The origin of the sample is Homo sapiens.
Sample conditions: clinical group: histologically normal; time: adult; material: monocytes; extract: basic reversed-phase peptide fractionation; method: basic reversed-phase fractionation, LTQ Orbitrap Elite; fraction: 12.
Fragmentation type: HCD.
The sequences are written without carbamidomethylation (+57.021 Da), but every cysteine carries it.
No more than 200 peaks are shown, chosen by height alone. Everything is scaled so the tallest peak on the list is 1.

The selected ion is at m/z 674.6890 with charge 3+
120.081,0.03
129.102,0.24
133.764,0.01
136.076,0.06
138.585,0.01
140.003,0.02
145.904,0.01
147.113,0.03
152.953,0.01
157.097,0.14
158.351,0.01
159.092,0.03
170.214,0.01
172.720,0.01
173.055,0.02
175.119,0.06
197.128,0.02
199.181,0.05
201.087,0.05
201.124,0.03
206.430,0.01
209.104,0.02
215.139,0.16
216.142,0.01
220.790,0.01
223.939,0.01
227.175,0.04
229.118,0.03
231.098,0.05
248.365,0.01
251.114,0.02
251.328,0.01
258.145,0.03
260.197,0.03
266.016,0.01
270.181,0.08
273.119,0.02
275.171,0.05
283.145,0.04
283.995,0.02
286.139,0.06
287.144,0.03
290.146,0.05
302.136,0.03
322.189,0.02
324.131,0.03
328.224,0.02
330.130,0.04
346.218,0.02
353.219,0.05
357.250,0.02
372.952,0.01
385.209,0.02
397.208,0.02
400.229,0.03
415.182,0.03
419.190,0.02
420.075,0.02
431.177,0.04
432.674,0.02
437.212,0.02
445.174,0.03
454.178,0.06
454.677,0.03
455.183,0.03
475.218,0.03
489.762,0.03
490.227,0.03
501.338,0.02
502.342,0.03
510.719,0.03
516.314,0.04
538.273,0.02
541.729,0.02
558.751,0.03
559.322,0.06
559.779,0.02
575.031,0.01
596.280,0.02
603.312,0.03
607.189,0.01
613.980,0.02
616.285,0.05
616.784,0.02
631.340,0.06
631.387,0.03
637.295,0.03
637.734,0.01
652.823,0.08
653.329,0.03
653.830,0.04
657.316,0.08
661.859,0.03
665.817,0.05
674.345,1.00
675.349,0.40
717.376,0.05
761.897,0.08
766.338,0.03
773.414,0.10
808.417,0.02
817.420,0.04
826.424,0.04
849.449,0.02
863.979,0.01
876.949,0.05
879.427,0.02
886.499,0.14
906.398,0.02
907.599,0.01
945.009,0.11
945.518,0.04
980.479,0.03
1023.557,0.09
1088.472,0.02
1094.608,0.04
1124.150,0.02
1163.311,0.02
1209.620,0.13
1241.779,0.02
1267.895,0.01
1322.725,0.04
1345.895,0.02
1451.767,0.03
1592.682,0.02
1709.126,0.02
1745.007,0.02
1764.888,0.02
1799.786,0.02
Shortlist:
#1 (carb)-ILTEAEIDAHLVALAERD [99%]
PTMs: carbamylation on the N-terminus
Molecular formula: C87H144N24O31
Calculated monoisotopic mass: 2021.0429 Da
Precursor mass error: +1.1 ppm
Bonds covered: 16 of 17
From protein: Proteasome subunit alpha type-6 (PSMA6, P60900)
Peak annotations:
129.102,a1+
157.097,b1+
197.128,LT-H2O internal
201.087,EA internal
201.124,ID-CO internal
209.104,AH internal
215.139,LT internal
216.142,LT internal isotope
229.118,ID internal
231.098,TE internal
270.181,b2+
273.119,y2-NH3+
290.146,y2+
302.136,TEA internal
322.189,AHL internal
324.131,DAH internal
330.130,EAE internal
353.219,b3-H2O+
385.209,ALAE internal
419.190,y3+
431.177,TEAE internal
437.212,IDAH internal
490.227,y4+
559.779,b10-H2O++
603.312,y5+
657.316,y6-NH3+
661.859,y12++
717.376,y13-H2O++
761.897,y14++
773.414,y7+
817.420,y15-H2O++
826.424,y15++
876.949,y16++
886.499,y8+
945.009,b17++
945.518,b17++ isotope
1023.557,y9+
1094.608,y10+
1209.620,y11+
1322.725,y12+
1451.767,y13+